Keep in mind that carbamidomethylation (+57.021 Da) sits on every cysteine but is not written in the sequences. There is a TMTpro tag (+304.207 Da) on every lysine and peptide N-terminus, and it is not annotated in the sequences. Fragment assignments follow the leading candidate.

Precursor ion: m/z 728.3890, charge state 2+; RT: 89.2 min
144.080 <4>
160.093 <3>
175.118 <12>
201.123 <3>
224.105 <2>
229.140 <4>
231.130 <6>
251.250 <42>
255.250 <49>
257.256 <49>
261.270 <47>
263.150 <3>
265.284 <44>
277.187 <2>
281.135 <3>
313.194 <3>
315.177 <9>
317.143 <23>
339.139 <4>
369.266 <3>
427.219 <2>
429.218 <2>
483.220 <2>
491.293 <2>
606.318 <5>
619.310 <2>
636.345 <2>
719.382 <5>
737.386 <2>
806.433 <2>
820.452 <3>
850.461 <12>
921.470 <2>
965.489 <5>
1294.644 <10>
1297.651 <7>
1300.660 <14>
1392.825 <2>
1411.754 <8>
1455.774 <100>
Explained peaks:
y1 175.118
y8 850.461
y9 965.489
b1 491.293
b2 606.318
b4 820.452
y6-NH3 619.310
p-H2O^2 719.382
p 1455.774
Peptide: WDLTTGTTTR
Assignment confidence: 0.90
Formula: C57[13C]7H103N15[15N]2O21
Bonds covered: 4 of 9
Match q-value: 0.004
Cleavage: one end was not made by the enzyme

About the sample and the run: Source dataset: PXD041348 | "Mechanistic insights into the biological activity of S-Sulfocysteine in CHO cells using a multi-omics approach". Origin (species): Cricetulus griseus. Recorded for this sample: run type: fraction series; strain: CHO-K1 GS; material: cells; extract: tryptic peptides, high pH reversed-phase fraction; fraction: fraction 3. The digestion used trypsin. Run on timsTOF Pro.